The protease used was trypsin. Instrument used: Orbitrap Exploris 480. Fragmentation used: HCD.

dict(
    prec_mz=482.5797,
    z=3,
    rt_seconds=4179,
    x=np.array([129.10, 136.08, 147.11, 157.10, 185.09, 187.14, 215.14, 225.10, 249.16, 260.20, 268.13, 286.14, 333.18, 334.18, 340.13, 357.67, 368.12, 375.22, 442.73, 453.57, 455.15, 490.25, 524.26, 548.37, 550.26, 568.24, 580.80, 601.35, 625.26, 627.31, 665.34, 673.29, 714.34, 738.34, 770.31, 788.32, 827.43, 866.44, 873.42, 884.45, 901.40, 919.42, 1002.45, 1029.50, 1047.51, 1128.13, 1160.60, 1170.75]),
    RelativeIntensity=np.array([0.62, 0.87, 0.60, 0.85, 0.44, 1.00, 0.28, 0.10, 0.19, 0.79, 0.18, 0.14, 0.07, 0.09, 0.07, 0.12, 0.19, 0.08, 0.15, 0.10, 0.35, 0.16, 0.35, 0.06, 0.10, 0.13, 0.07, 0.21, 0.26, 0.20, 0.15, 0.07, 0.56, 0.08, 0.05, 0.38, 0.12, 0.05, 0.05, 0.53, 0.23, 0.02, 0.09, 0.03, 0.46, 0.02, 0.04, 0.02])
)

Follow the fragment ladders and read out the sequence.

The 3+ precursor ion, m/z 482.5797, has neutral mass 1444.717 Da.

Series: y; read from: C-terminus; start: water plus a proton (19.018):
y1 147.11: +128.09 = K
y2 260.20: +113.09 = L/I
y3 375.22: +115.02 = D
y4 490.25: +115.03 = D
y5 627.31: +137.06 = H
y6 714.34: +87.03 = S
y7 827.43: +113.09 = L/I
y8 884.45: +57.02 = G
y9 1047.51: +163.06 = Y
y10 1160.60: +113.09 = L/I
Going from the last y ion to the whole peptide (MH+): 285.12 = possibly E + R

b ladder, read from the N-terminal end, beginning with a proton (1.007):
b2 185.09: +184.08 = possibly P + S
b3 286.14: +101.05 = T

Reading, N- to C-terminus: [184.08]TLYGLSHDDLK (unresolved stretches are given as masses). Mass does not tell L from I, so L stands for either.

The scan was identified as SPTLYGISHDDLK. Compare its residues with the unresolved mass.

Gap 184.08 -> SP (184.085)
Whole peptide: calculated 1444.720 Da, measured 1444.717.

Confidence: high
What each peak is:
147.11 → y1
260.20 → y2
375.22 → y3
490.25 → y4
627.31 → y5
714.34 → y6
357.67 → y6^2
827.43 → y7
884.45 → y8
442.73 → y8^2
1047.51 → y9
524.26 → y9^2
1160.60 → y10
580.80 → y10^2
453.57 → y12^3
185.09 → b2
286.14 → b3
129.10 → y1-H2O
866.44 → y8-H2O
1029.50 → y9-H2O
268.13 → b3-H2O
157.10 → a2
187.14 → internal TL-CO
215.14 → internal TL
225.10 → internal SH
334.18 → internal LYG
340.13 → internal SHD
368.12 → internal HDD
455.15 → internal SHDD
136.08 → immonium Y